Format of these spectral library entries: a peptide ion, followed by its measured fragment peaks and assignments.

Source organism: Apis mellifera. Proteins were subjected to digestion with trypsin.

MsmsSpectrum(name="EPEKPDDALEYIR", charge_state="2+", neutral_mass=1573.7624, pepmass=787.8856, peaks={70.068: (41, "Imm-P"), 84.081: (95, "Imm-K-NH3"), 86.098: (44, "Imm-L/I"), 102.054: (177, "a1"), 129.104: 827, 175.120: (90, "y1"), 181.099: 98, 191.085: 38, 199.108: (78, "a2"), 209.094: (105, "b2-H2O"), 222.124: 79, 227.101: (127, "b2"), 240.134: 567, 241.145: 55, 258.154: 67, 288.201: (34, "y2"), 338.130: (81, "b3-H2O"), 355.201: (49, "int(PEK)"), 356.143: (37, "b3"), 451.266: (88, "y3"), 466.260: 51, 484.238: (32, "b4"), 580.315: (64, "y4"), 601.800: (48, "y10-NH3^2"), 610.319: (183, "y10^2"), 632.239: 25, 693.386: (53, "y5"), 723.363: (131, "y12^2"), 764.429: (132, "y6"), 769.358: 25, 769.879: 47, 778.880: (1000, "precursor-H2O^2"), 779.847: 28, 793.335: (37, "b7-H2O"), 804.338: 29, 879.450: (125, "y7"), 994.475: (37, "y8"), 1091.537: (829, "y9"), 1219.628: (37, "y10"), 1348.673: (42, "y11")})
Conf.: 0.99

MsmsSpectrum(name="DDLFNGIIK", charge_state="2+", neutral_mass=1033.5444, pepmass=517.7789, peaks={86.097: (1000, "Imm-L/I"), 87.102: (67, "Imm-L/I 13C"), 104.057: 85, 120.083: (180, "Imm-F"), 127.048: 65, 129.104: (192, "y1-H2O"), 130.088: (228, "y1-NH3"), 147.108: (80, "y1"), 159.078: 54, 169.058: 38, 172.072: (94, "int(NG)"), 185.055: 394, 201.127: 64, 203.064: (116, "a2"), 231.063: (153, "b2"), 242.193: 46, 246.119: 60, 260.196: (118, "y2"), 262.113: (146, "int(FN)"), 263.111: 46, 267.149: 63, 268.132: 59, 284.170: 78, 285.154: (122, "int(NGI)"), 296.134: 41, 299.122: 79, 301.126: 41, 319.134: 260, 344.153: (38, "b3"), 352.176: 42, 387.209: 109, 404.227: 83, 430.304: (63, "y4"), 432.224: (68, "int(LFNG)"), 533.330: 81, 544.343: (145, "y5"), 601.284: 43, 644.279: (36, "b6-H2O"), 691.421: (294, "y6"), 804.484: (113, "y7")})
Conf.: 0.99